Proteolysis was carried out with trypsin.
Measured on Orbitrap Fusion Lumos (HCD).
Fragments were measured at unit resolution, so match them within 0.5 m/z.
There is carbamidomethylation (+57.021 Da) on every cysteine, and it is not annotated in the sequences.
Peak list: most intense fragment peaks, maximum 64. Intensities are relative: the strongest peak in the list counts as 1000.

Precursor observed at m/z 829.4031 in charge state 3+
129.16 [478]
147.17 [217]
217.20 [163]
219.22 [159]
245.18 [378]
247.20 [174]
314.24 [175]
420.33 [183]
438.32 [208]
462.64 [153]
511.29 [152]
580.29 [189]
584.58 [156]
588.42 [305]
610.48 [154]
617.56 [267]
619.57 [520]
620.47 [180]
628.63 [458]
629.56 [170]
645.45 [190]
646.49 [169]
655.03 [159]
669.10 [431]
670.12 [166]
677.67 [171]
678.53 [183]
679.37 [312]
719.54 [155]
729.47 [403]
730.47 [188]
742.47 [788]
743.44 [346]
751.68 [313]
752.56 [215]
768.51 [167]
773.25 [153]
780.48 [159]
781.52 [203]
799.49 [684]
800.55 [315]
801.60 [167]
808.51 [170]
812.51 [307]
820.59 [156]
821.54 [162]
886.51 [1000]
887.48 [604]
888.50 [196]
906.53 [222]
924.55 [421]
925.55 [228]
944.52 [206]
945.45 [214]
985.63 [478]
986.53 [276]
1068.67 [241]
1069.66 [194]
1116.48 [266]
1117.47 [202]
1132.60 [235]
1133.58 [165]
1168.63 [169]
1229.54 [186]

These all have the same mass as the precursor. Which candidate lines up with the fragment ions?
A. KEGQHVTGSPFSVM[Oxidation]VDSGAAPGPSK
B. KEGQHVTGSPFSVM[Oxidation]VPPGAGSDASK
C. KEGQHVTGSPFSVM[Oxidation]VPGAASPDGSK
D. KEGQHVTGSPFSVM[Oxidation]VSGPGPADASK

D, which is KEGQHVTGSPFSVM[Oxidation]VSGPGPADASK.

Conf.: 99%
Assignments: 147.17 y1 +K | 420.33 y4 +DAS | 588.42 y6 +PA | 645.45 y7 +G | 742.47 y8 +P | 799.49 y9 +G | 886.51 y10 +S | 985.63 y11 +V | 1132.60 y12 +M[Oxidation] | 580.29 b5 | 679.37 b6 +V | 780.48 b7 +T | 924.55 b9 +GS | 511.29 b10^2 +P | 1168.63 b11 +F | 628.63 b12^2 +S | 751.68 b14^2 +VM[Oxidation] | 129.16 y1-H2O | 217.20 y2-NH3 | 906.53 b9-H2O | 619.57 b12-H2O^2 | 669.10 b13-H2O^2 | 743.44 y8+i | 800.55 y9+i | 887.48 y10+i | 925.55 b9+i | 986.53 y11+i | 1133.58 y12+i